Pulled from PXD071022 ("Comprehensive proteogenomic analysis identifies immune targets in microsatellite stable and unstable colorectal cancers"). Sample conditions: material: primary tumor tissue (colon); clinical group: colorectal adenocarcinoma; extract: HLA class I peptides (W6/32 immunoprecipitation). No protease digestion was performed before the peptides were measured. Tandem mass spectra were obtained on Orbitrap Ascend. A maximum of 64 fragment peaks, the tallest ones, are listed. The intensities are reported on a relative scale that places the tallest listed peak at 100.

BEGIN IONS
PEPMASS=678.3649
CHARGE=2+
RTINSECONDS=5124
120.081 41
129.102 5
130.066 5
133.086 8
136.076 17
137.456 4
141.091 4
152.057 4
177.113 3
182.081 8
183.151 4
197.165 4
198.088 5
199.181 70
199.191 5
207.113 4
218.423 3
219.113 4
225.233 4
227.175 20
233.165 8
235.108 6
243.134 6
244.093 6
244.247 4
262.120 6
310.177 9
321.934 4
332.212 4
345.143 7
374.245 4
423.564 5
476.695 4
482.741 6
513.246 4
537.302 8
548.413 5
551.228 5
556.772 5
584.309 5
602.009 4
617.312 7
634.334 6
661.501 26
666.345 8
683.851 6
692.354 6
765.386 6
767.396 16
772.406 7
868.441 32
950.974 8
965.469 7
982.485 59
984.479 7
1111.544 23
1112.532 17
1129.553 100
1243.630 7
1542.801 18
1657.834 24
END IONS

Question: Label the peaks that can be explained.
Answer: 120.081: immonium F, 129.102: y1-H2O, 136.076: immonium Y, 199.181: a2, 227.175: b2, 244.093: int. EN, 262.120: int. FN, 310.177: y2, 345.143: int. TEN, 374.245: b3, 482.741: y8-H2O++, 537.302: y4, 556.772: y9-NH3++, 666.345: y5, 767.396: y6, 868.441: y7, 982.485: y8, 1111.544: y9-H2O, 1112.532: y9-NH3, 1129.553: y9

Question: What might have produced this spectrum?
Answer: LLFNTTENLYK, secure

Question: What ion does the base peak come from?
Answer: For m/z 1129.553, the assignment is y9: the last 9 residues (FNTTENLYK), charge 1+.